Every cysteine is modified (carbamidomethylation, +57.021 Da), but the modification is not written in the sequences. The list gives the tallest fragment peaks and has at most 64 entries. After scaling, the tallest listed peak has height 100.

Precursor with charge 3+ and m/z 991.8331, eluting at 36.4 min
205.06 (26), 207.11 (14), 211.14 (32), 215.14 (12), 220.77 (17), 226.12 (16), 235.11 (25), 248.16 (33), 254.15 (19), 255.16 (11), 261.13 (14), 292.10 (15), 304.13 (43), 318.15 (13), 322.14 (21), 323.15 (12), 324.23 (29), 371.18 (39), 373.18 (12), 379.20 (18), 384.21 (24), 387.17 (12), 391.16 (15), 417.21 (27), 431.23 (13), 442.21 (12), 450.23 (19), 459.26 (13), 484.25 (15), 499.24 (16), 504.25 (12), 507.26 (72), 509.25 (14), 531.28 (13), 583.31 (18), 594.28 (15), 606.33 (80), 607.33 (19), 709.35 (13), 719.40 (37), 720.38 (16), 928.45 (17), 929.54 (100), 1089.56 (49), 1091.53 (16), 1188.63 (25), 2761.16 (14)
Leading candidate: YASILM[+15.9949]GISDGVGTLSGM[+15.9949]VCPIIVGAMTK - 0.90
Error: +1.5 ppm | Backbone bonds with an ion: 9 of 28 | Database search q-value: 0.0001 | Source protein: Vesicular glutamate transporter 2 (Slc17a6, Q8BLE7) | Position in protein: 441-469 | Order taken from the database: Y1-A2, I4-M18, V19-C20, P21-I23, T28-K29
Matched peaks: 205.06 = M[+15.9949]G internal | 207.11 = a2 | 211.14 = PI internal | 215.14 = TL internal | 235.11 = b2 | 248.16 = y2 | 261.13 = LM[+15.9949] internal | 292.10 = SGM[+15.9949] internal | 304.13 = b3-H2O | 318.15 = LM[+15.9949]G internal | 322.14 = b3 | 324.23 = PII internal | 371.18 = CPI internal | 379.20 = y3 | 417.21 = b4-H2O | 431.23 = ILM[+15.9949]G internal | 450.23 = y4 | 507.26 = y5 | 606.33 = y6 | 929.54 = y9 | 1188.63 = y11

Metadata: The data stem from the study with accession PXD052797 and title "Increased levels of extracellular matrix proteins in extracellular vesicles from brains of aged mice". The specimen is from Mus musculus. Sample conditions: strain: C57BL/6J; material: brain extracellular vesicles. Proteins were subjected to digestion with trypsin. MS used: Q Exactive HF.